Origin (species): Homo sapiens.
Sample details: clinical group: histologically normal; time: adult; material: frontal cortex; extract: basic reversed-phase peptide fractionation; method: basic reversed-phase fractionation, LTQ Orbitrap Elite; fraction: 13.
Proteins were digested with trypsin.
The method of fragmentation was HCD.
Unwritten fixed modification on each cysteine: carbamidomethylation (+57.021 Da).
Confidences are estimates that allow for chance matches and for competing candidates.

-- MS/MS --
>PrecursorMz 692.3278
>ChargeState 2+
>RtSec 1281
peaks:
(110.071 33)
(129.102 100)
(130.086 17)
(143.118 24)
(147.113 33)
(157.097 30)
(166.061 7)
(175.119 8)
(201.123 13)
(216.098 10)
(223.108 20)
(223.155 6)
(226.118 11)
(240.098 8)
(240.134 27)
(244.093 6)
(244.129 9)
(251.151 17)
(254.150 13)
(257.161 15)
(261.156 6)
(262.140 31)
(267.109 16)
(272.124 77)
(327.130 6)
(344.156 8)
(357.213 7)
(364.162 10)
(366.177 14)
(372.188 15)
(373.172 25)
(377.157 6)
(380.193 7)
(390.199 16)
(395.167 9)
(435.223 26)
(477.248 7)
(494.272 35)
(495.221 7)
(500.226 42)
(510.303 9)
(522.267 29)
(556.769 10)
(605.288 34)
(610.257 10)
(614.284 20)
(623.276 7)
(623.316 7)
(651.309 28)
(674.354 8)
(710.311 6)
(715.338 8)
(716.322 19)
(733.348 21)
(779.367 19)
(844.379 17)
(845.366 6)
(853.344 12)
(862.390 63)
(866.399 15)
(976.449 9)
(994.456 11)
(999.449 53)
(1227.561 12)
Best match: GVDLHEQSQQN(deam)K (85%) or GVDLHEQSQQ(deam)NK (15%)
Elemental formula: C56H90N18O23 | Monoisotopic mass: 1382.6426 Da | Matched intensity: 78% | Bond coverage: 10 of 11 | Neutral mass: 1382.641 Da | Residues the ladder does not order: G1-V2
Peak annotations, taking the likeliest candidate: immonium H (110.07) | a2 (129.10) | y1-NH3 (130.09) | y1 (147.11) | b2 (157.10) | internal-QS (216.10) | internal-LH-CO (223.16) | internal-QN(deam) (244.09) | a3 (244.13) | internal-LH (251.15) | y2 (262.14) | internal-HE (267.11) | b3 (272.12) | internal-QSQ (344.16) | internal-DLH (366.18) | y3-H2O (372.19) | y3-NH3 (373.17) | internal-HEQ-H2O (377.16) | internal-LHE (380.19) | y3 (390.20) | internal-HEQ (395.17) | a5 (494.27) | internal-DLHE (495.22) | y8²⁺ (500.23) | b5 (522.27) | y9²⁺ (556.77) | y5 (605.29) | y10²⁺ (614.28) | a6 (623.32) | b6 (651.31) | y6-H2O (715.34) | y6-NH3 (716.32) | y6 (733.35) | b7 (779.37) | y7-H2O (844.38) | y7-NH3 (845.37) | y7 (862.39) | b8 (866.40) | b9-H2O (976.45) | b9 (994.46) | y8 (999.45) | y10 (1227.56)